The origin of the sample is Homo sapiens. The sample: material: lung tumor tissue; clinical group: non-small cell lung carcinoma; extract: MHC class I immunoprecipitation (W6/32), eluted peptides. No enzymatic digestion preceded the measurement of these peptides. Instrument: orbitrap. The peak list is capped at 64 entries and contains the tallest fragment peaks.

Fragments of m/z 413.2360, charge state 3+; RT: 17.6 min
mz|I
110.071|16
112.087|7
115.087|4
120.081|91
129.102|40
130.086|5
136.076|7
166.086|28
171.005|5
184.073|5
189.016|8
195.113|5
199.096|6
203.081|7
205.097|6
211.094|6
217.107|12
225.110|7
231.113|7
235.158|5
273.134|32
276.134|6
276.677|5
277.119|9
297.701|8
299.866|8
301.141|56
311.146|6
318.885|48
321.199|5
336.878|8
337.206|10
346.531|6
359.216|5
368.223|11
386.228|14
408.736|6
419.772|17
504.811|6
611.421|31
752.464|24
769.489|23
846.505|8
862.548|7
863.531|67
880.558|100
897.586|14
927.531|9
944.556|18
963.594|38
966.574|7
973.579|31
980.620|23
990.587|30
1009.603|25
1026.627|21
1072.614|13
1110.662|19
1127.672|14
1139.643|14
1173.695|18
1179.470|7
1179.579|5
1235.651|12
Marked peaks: imm. R-NH3 112.087, imm. F 120.081, y1 166.086, b3++ 235.158, y2-H2O 276.134, y2-NH3 277.119, b6++ 408.736, b6-CH4SO 752.464, b7-CH4SO 880.558, b7-NH3 927.531, b7 944.556, b8 1072.614
Ranking:
1. RRRM[Oxidation]ISKQF: 95%
PTMs: oxidation on M4 | Monoisotopic mass: 1236.6873 Da | Explained intensity: 28% | Bond coverage: 4 of 8 | Neutral mass: 1236.686 Da | Residues the ladder does not order: M4-S6